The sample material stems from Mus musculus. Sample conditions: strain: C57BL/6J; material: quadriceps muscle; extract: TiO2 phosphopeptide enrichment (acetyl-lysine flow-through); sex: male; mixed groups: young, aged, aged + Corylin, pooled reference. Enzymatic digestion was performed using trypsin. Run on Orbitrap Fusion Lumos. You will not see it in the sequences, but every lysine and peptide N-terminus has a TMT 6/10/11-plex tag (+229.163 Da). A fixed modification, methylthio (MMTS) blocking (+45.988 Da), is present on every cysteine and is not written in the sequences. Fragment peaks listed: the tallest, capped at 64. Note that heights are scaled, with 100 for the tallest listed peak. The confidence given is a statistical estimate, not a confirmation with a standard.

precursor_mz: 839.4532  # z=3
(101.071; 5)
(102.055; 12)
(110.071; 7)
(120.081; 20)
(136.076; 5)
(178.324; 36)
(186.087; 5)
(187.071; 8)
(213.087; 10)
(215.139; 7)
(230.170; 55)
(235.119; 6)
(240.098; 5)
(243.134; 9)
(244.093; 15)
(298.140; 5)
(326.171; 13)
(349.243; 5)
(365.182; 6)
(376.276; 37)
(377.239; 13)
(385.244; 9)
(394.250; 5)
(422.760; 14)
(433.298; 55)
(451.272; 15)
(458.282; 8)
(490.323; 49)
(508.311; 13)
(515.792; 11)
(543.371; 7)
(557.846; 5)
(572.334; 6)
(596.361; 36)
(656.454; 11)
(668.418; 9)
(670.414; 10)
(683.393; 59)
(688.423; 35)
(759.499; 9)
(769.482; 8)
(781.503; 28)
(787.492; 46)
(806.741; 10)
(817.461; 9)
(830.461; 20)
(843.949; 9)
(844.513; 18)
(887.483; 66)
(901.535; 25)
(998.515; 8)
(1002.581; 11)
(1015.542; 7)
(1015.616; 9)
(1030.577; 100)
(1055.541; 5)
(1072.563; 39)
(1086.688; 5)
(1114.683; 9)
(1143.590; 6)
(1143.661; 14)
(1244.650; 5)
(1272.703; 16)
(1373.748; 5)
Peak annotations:
imm. Q 101.071
imm. E 102.055
imm. F 120.081
imm. Y 136.076
int. GQ 186.087
int. GQ[+0.9840] 187.071
int. Q[+0.9840]L-28 215.139
cleaved tag 230.170
int. Q[+0.9840]L 243.134
int. GGQ[+0.9840] 244.093
a1 349.243
y1 376.276
b1 377.239
y2 433.298
b2 490.323
y3 596.361
b4-18 670.414
y4 683.393
b4 688.423
a5 759.499
b5-18 769.482
b5 787.492
y5 830.461
b6 844.513
y6 887.483
b7 901.535
y7-17 998.515
a8 1002.581
y7 1015.542
b8 1030.577
y8-17 1055.541
y8 1072.563
y9 1143.590
b9 1143.661
y10 1244.650
b10 1272.703
b11 1373.748
Rank 1: FLPTVGGQ[+0.9840]LETAGQGFSYGK (confidence 99%)
PTMs: deamidation on Q8
Calculated mass: 2515.3364 Da
Mass error: +0.5 ppm
Backbone bonds with an ion: 18 of 19
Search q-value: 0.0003
Taxon: Mus musculus
Observed mass: 2515.338 Da
Order not fixed by the main ion series: P3-T4